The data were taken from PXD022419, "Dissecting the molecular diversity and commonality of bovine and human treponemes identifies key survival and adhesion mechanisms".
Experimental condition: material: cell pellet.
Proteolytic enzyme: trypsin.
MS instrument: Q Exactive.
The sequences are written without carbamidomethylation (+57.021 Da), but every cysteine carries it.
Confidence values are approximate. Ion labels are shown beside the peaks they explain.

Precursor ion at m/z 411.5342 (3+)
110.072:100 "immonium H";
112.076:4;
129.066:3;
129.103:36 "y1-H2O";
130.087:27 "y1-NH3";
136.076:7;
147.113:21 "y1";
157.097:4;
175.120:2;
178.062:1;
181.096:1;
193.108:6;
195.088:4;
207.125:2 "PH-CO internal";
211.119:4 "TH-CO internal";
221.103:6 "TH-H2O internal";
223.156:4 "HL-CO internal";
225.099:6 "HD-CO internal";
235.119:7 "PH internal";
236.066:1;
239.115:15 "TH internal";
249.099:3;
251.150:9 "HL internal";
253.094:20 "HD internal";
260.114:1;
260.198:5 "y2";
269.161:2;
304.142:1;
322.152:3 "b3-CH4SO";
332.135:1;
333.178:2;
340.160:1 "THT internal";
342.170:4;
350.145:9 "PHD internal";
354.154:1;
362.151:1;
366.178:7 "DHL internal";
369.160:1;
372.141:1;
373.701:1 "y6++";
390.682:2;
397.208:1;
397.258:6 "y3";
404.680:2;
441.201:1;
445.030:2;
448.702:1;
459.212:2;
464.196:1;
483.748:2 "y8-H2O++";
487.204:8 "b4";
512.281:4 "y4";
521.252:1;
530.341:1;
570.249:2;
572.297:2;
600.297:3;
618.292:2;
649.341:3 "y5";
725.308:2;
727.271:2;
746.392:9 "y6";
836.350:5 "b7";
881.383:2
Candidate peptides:
1. M(ox)THTPHDHLK (near certain)
Mods: oxidation on M1 | Molecular formula: C52H81N17O16S | Calculated monoisotopic mass: 1231.5768 Da | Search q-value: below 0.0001 | Protein: Ornithine carbamoyltransferase (HMPREF9195_01151, A0AA87TEX5) | Neutral mass: 1231.581 Da | Stretches of unproven order: M1-T4